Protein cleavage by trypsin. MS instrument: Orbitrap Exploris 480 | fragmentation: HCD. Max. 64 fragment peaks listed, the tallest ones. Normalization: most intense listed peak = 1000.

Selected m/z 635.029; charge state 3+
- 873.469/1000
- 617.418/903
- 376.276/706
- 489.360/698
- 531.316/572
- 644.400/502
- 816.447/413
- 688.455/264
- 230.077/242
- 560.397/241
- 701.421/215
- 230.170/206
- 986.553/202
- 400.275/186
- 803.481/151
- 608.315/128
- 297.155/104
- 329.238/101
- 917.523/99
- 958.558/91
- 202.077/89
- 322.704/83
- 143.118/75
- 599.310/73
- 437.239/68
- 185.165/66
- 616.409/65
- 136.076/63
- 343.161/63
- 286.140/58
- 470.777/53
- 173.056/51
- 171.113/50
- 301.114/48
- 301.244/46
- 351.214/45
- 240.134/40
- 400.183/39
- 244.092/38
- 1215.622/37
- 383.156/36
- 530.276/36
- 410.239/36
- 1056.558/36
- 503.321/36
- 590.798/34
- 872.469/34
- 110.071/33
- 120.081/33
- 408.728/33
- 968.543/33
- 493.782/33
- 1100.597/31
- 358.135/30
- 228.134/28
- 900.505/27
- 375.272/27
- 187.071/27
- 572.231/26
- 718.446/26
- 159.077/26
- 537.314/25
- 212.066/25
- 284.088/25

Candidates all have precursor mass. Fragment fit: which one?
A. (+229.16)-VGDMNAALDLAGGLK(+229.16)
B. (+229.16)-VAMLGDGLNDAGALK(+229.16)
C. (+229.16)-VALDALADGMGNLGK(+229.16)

B, namely (+229.16)-VAMLGDGLNDAGALK(+229.16). Match counts for b and y ions: 3 for A, 17 for B and 3 for C.

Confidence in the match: confident
Fragment ions: internal LG-CO 143.118, internal DA-CO 159.077, internal LG 171.113, internal GD 173.056, internal DA 187.071, internal LN 228.134, internal ND 230.077, intact tag 230.170, internal DAG 244.092, internal LGD 286.140, internal NDA 301.114, a1 301.244, b1 329.238, internal LND 343.161, internal NDAG 358.135, y1 376.276, internal DGLN 400.183, b2 400.275, y2 489.360, a3 503.321, b3 531.316, y3 560.397, a4 616.409, y4 617.418, b4 644.400, y5 688.455, b5 701.421, y6 803.481, b6 816.447, b7 873.469, y7-NH3 900.505, y7 917.523, a8 958.558, b8-H2O 968.543, b8 986.553, b9 1100.597, b10 1215.622